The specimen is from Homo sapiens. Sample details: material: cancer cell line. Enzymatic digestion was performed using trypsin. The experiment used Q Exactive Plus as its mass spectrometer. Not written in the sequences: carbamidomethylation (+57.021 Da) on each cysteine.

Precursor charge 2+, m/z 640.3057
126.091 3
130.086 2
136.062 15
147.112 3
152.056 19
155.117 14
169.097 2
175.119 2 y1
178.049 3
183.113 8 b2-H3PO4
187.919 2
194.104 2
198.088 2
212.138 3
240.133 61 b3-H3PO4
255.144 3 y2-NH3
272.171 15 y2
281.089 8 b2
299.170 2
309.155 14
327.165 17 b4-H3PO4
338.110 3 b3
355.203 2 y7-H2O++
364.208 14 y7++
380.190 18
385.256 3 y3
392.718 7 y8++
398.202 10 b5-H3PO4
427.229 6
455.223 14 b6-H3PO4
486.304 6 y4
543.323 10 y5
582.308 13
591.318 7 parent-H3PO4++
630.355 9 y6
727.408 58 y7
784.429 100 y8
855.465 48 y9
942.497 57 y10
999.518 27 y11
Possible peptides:
  S(ph)LGSAGPSGTLPR	99%
Modifications: phosphorylation on S1
Elemental formula: C50H87N16O21P
Precursor mass error: -0.1 ppm
Intensity explained: 80%
Bonds covered: 11 of 12
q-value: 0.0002
Organism: Homo sapiens
Observed mass: 1278.597 Da
Residues whose order the peaks leave open: S1-L2